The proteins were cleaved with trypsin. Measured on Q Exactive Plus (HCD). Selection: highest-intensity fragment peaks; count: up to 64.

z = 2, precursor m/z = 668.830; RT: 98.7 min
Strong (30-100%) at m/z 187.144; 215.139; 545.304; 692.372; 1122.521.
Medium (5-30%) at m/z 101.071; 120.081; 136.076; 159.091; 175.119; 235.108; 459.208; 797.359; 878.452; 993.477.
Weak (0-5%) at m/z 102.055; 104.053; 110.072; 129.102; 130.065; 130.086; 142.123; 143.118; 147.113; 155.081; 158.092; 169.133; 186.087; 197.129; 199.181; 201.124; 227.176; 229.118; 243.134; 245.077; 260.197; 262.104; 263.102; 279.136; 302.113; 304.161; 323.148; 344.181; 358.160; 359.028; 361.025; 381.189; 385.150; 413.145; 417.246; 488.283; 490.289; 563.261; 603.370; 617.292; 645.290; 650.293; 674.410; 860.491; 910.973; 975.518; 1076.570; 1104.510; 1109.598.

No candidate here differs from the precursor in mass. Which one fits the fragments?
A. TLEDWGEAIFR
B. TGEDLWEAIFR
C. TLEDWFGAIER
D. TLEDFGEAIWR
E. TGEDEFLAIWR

Pick C, TLEDWFGAIER. Matched ions (b and y): 9 for A, 1 for B, 13 for C, 7 for D and 1 for E.

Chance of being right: 0.99
Peak annotations:
102.055  Imm-E
120.081  Imm-F
158.092  y1-NH3
159.091  Imm-W
175.119  y1
187.144  a2
197.129  b2-H2O
215.139  b2
243.134  int. LE
245.077  int. ED
302.113  int. DW
304.161  y2
344.181  b3
358.160  int. LED
417.246  y3
459.208  b4
488.283  y4
545.304  y5
617.292  a5
645.290  b5
692.372  y6
878.452  y7
993.477  y8
1104.510  y9-H2O
1122.521  y9